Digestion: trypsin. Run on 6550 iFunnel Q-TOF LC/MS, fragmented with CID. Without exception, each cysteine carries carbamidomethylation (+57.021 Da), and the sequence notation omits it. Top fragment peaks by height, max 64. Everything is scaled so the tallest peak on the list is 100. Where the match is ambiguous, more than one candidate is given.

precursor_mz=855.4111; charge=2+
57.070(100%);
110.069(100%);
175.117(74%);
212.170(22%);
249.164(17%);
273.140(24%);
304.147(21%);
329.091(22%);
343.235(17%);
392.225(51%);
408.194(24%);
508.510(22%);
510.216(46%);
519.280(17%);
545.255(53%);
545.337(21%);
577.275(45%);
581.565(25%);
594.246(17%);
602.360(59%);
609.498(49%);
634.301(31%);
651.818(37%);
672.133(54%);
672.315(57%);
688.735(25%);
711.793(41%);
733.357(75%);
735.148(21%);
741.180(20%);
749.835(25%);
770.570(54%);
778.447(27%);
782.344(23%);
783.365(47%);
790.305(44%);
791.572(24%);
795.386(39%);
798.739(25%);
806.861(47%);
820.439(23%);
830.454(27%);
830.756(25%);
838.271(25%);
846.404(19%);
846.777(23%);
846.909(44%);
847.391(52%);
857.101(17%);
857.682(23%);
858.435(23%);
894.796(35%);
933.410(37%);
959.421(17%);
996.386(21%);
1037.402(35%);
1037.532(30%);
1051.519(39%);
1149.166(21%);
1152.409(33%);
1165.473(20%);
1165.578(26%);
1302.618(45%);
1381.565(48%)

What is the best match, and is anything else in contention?
MLYHQGCFAGGTVLR [99%]

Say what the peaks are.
{"175.117": "y(1)", "545.337": "y(5)", "602.360": "y(6)", "1037.532": "y(10)", "1165.578": "y(11)", "1302.618": "y(12)", "651.818": "y(12) 2+", "733.357": "y(13) 2+", "408.194": "b(3)", "545.255": "b(4)", "1165.473": "b(10)", "510.216": "b(8)-H2O 2+", "846.404": "precursor-H2O 2+", "846.909": "precursor-NH3 2+", "110.069": "H immonium"}